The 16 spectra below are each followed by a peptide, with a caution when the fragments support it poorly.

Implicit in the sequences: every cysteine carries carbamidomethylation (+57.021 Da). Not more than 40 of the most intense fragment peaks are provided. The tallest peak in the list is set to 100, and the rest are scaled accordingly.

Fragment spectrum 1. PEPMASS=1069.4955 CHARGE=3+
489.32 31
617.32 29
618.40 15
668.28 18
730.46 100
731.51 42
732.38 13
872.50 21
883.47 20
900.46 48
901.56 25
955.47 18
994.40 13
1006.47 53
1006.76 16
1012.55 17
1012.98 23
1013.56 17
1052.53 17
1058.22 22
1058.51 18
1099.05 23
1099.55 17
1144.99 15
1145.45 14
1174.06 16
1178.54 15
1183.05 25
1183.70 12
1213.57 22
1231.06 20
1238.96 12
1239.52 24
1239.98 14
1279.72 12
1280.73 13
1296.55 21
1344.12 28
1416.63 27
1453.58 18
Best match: [+43.0058]-FESNFNTQATNRNTDGSTDYGILQINSR - moderate
Fragment annotation: y6 730.46, y8 900.46, y6 iso1 731.51, y4 489.32, y5 617.32, y24^2+ 1344.12, b25^2+ 1416.63, y8 iso1 901.56, b22^2+ 1239.52, y18^2+ 1012.98, y22^2+ 1213.57, b5 668.28, b12 1453.58, y17^2+ or b17-H2O^2+ 955.47, b20-H2O^2+ 1144.99, y5 iso1 618.40, y10 1178.54, b8-NH3 994.40, y11 1279.72

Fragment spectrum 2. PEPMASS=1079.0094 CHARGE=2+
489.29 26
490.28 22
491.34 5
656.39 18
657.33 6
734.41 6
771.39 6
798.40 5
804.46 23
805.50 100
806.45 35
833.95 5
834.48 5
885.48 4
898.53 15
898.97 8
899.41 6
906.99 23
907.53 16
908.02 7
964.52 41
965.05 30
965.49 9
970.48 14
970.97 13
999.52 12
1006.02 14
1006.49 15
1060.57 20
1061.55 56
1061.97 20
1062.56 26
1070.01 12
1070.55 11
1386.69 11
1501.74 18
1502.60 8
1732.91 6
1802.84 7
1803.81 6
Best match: NDN[+0.9840]QSESRDLLLDTEAHAK - low; or NDNQ[+0.9840]SESRDLLLDTEAHAK - very low
Fragment annotation for the leading candidate: y17^2+ 964.52, y16^2+ 906.99, b13 1501.74, y6 656.39, b17^2+ 970.48, b18^2+ 1006.02, precursor-H2O^2+ 1070.01, b12 1386.69, b13 iso1 1502.60, b16 1802.84, b16 iso1 1803.81, y6 iso1 657.33, y7 771.39, y15-H2O^2+ 833.95

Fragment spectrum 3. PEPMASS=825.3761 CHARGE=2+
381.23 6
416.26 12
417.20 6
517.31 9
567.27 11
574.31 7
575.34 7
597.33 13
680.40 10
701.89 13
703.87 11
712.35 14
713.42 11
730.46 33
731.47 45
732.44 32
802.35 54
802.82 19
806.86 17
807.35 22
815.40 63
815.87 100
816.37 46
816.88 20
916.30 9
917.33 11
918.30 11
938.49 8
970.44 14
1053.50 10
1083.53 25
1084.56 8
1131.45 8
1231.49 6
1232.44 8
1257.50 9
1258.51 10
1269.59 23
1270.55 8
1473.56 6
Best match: ATAHWLEEN[+0.9840]GYTEK - high
Fragment annotation: precursor-H2O^2+ 815.87, y12-H2O^2+ 730.46, y9 1083.53, y10 1269.59, y8 970.44, y6 712.35, y5 597.33, y11^2+ 703.87, b5 567.27, b9 1053.50, b6 680.40, y9 iso1 1084.56, y10 iso1 1270.55, b8 938.49, b4 381.23

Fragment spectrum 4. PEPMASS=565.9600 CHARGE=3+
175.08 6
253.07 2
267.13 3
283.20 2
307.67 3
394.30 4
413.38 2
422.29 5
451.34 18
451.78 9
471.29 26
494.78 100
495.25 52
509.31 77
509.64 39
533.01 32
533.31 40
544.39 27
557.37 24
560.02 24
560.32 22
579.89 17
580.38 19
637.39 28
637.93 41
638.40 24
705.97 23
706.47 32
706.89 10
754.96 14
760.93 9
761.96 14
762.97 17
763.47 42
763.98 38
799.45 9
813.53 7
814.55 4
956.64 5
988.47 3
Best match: VANHDQ[+0.9840]EMGVAIVRR - low; or VANHDQEMGVAIVRR picked at isotope +1 - very low
Fragment annotation for the leading candidate: y13^2+ 763.47, y11^2+ 637.93, y13^3+ 509.64, y14^3+ or b10-H2O^2+ 533.01, y12^2+ 706.47, y12^3+ 471.29, precursor-H2O^3+ 560.02, y10^2+ 580.38, y8^2+ 451.34, y1 175.08, b4 422.29, a4 394.30, y5^2+ 307.67, b3-H2O 267.13, y3-NH3 413.38

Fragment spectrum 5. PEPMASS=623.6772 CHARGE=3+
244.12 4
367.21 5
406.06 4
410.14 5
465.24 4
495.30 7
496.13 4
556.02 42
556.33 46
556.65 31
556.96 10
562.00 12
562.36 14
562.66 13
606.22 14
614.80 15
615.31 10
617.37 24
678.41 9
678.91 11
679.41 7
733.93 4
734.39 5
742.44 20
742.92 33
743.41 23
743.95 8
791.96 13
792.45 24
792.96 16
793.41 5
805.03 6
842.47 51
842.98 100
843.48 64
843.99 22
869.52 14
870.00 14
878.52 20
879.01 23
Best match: IATVQQ[+0.9840]AIDYISAHLPK - very low; or IATVQ[+0.9840]QAIDYISAHLPK - very low
Fragment annotation for the leading candidate: y15^2+ 842.98, y13^2+ 742.92, y14^2+ 792.45, y16^2+ 878.52, y11^2+ 614.80, y15^3+ 562.36, y16-H2O^2+ 869.52, y12^2+ 678.91, b5-H2O 495.30, b4-H2O 367.21, y11^3+ 410.14, y8^2+ 465.24, y13-H2O^2+ 733.93, y2 244.12

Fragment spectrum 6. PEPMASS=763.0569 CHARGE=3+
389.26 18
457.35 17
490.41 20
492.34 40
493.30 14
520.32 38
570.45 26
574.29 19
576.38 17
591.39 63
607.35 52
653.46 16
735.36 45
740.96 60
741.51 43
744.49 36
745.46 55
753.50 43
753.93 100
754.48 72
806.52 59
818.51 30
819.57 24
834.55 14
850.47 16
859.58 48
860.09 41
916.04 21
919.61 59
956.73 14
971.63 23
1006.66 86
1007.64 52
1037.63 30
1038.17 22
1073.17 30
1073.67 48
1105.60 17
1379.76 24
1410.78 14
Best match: [+43.0058]-VADQISDAILDAILAQDPYGR - high
Fragment annotation: b7-H2O 754.48, y8 919.61, y7 806.52, y5 607.35, y16^2+ 859.58, y6 735.36, b14^2+ 741.51, y4 492.34, a7 744.49, y19^2+ 1037.63, y20^2+ 1073.17, b5 570.45, y17^2+ 916.04, b4 457.35, y16-H2O^2+ 850.47, y4 iso1 493.30

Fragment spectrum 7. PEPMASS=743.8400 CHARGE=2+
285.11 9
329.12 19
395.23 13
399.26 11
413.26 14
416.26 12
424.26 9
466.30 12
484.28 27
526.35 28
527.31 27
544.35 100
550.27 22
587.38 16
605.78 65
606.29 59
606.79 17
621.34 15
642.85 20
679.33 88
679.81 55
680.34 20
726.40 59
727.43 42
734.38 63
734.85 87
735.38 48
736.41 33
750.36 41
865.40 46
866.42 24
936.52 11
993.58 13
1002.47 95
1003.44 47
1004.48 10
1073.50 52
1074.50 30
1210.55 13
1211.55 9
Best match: KFHAHDAENTCR picked at isotope +1 - very high
Fragment annotation: y8 1002.47, y5 679.33, y10^2+ 605.78, precursor-H2O^2+ 734.38, y9 1073.50, y8 iso1 1003.44, y7 865.40, y6 750.36, y9 iso1 1074.50, b4 484.28, y7 iso1 866.42, y4 550.27, b5 621.34, b3 413.26, y10 1210.55, b3-H2O 395.23, b4-H2O 466.30, b8 936.52, y10 iso1 1211.55, y7-H2O^2+ 424.26

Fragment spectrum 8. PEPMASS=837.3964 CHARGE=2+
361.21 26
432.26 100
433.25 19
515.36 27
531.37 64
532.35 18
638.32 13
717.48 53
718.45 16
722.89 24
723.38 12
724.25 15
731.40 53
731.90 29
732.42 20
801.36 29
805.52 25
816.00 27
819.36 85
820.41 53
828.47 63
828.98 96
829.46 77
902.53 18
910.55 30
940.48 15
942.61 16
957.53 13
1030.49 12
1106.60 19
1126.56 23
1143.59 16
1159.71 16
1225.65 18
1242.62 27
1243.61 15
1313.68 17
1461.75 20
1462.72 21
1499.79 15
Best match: IVS[-18.0106]DGNGM[+15.9949]NAWVAWR - low; or IVSD[-18.0106]GNGM[+15.9949]NAWVAWR - low
Fragment annotation for the leading candidate: y3 432.26, y4 531.37, precursor-H2O^2+ 828.47, y5 717.48, y13^2+ 731.40, b12 1242.62, y2 361.21, b11-NH3 1126.56, y13 iso1 1462.72, y13 1461.75, y3 iso1 433.25, y9 1106.60, y4 iso1 532.35, y7 902.53, b12-NH3 1225.65, b13 1313.68, b11 1143.59, y5 iso1 718.45, b10-NH3 940.48, b14 1499.79, b12 iso1 1243.61, b10 957.53

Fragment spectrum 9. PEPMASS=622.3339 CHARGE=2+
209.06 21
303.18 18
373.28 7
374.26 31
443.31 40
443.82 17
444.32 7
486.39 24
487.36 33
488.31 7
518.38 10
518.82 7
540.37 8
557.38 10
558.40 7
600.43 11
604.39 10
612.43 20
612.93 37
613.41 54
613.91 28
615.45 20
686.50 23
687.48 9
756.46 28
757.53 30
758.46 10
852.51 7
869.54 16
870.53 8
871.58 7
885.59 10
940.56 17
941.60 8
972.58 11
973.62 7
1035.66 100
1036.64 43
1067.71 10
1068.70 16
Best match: GNVSQAAQLAQR picked at isotope +1 - very high
Fragment annotation: y8^2+ 443.31, precursor-H2O^2+ 612.93, y4 487.36, y3 374.26, y7 757.53, b8 756.46, b5 486.39, y6 686.50, y5 615.45, y2 303.18, b10 940.56, b11 1068.70, b9 869.54, a7 600.43, y9 972.58, y8 885.59, y7 iso1 758.46, b6 557.38, y6 iso1 687.48, b9 iso1 870.53, b6-NH3 540.37, b10 iso1 941.60, y9 iso1 973.62, b9-NH3 852.51, y4 iso1 488.31

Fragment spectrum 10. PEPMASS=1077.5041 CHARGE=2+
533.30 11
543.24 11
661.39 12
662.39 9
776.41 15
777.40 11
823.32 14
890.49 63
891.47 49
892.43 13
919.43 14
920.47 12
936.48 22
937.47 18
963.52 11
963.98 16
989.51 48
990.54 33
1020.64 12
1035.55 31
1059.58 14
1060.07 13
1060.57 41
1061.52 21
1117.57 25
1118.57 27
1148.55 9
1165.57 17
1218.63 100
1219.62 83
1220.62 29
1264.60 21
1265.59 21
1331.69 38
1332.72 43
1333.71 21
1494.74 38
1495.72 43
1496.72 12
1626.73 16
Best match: VEN[+0.9840]GQMYITQVNDQGETVK - moderate; or VENGQ[+0.9840]MYITQVNDQGETVK - very low
Fragment annotation for the leading candidate: y11 1218.63, y11 iso1 1219.62, y8 890.49, y9 989.51, y13 iso1 1495.72, y12 1331.69, y13 1494.74, y9 iso1 990.54, y10 1117.57, b8 936.48, b11 1264.60, b11 iso1 1265.59, b10 1165.57, y7 776.41, b8-NH3 919.43, b7 823.32, y6 661.39, y17^2+ 963.52, y5 533.30, b10-NH3 1148.55

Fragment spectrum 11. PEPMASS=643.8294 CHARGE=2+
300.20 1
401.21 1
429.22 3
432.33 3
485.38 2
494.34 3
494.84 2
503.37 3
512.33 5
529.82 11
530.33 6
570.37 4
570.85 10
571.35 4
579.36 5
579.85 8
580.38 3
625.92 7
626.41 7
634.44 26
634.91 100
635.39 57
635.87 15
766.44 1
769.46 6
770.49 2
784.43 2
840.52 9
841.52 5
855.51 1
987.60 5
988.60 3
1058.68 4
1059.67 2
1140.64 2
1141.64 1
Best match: Q[+0.9840]VAFAEHAREK - high
Fragment annotation: precursor-H2O^2+ 634.91, y9^2+ 529.82, y7 840.52, y6 769.46, y10^2+ 579.36, y8 987.60, y7 iso1 841.52, y9 1058.68, y10-H2O^2+ 570.37, y3 432.33, y8^2+ 494.34, y4 503.37, b4-H2O 429.22, y8 iso1 988.60, y6 iso1 770.49, y9 iso1 1059.67, y4-H2O 485.38, b7 784.43, b8 855.51, b7-H2O 766.44, b3 300.20

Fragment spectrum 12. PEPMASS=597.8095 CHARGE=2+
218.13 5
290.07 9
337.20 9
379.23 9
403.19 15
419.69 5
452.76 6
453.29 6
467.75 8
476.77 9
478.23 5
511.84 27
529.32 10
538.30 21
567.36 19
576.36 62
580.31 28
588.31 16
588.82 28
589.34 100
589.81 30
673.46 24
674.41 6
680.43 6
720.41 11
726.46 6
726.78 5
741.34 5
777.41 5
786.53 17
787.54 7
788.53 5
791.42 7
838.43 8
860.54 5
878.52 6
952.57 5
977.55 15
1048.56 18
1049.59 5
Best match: [+43.0058]-EYADRVTVAK - moderate
Fragment annotation: precursor-H2O^2+ 588.82, y9^2+ 511.84, y6 673.46, b9 1048.56, b8 977.55, a3 379.23, y6^2+ 337.20, b7 878.52, y6 iso1 674.41, b6 777.41, b7-H2O 860.54, b9 iso1 1049.59, y2 218.13

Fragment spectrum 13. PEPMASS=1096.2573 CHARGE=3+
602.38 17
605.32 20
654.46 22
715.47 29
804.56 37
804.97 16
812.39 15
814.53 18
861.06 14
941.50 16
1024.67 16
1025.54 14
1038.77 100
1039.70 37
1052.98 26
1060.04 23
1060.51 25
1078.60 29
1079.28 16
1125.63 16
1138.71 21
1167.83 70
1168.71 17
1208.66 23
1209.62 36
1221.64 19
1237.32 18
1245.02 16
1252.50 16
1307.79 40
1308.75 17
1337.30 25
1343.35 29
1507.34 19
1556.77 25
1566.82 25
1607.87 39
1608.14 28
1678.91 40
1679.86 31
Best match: no reliable match

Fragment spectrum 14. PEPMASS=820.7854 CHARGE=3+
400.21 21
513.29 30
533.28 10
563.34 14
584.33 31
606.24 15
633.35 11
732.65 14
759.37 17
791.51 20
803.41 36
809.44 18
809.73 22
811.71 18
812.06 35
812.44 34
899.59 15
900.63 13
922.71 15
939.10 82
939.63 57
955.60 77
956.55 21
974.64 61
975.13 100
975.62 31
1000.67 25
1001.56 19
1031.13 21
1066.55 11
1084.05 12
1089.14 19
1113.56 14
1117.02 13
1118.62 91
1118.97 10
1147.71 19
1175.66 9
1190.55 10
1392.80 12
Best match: [+43.0058]-GLADLAPTVLDLLGLPVPEPMTGK - low
Fragment annotation: y18^2+ 939.10, y9 955.60, y19^2+ 974.64, b6 584.33, b5 513.29, y9 iso1 956.55, y20^2+ 1031.13, b4 400.21, y7 759.37, y11^2+ 563.34, b14 1392.80, y5 533.28

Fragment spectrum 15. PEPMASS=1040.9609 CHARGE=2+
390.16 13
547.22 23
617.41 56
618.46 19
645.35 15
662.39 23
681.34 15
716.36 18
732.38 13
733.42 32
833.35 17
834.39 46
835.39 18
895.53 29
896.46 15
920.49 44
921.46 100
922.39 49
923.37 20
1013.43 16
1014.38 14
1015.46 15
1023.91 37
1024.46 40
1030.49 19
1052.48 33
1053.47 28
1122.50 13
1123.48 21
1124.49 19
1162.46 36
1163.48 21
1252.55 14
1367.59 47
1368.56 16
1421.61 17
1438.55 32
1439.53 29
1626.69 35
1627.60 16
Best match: ANAAQ[+0.9840]STADQAMSTANSANQK - very low; or AN[+0.9840]AAQSTADQAMSTANSANQK - very low; or ANAAQSTADQAMSTAN[+0.9840]SANQK - very low; or ANAAQSTADQAMSTANSANQ[+0.9840]K - very low
Fragment annotation for the leading candidate: y9 920.49, y5 547.22, b11 1030.49, b8 716.36, y8 833.35, b11-NH3 1013.43, b7 645.35, y7 732.38, y11 1122.50

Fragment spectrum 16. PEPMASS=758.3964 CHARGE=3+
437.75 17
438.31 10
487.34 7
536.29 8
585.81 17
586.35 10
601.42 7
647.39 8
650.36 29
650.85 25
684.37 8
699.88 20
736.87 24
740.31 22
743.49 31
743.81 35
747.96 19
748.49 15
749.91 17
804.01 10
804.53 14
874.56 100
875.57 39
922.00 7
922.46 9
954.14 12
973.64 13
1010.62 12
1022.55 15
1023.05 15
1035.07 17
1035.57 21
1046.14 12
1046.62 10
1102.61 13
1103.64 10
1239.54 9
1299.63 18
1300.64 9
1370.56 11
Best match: QLSELGGEQEVEVPEAFLLGK picked at isotope +1 - low
Fragment annotation: y8 874.56, y8 iso1 875.57, b12^2+ 650.36, b13^2+ 699.88, b12 1299.63, y8^2+ 437.75, b11^2+ 585.81, b19^2+ 1035.07, b14^2+ 748.49, y9 973.64, y10 1102.61, y10 iso1 1103.64, b15-H2O^2+ 804.01, b12 iso1 1300.64, b10^2+ 536.29, b17^2+ 922.00, y9^2+ 487.34, y11^2+ 601.42

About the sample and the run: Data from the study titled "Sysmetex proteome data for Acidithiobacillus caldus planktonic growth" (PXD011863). The sample was prepared from Acidithiobacillus caldus. Enzyme used for proteolysis: trypsin. The instrument was LTQ Orbitrap Elite. Fragment m/z values are accurate only to about 0.5.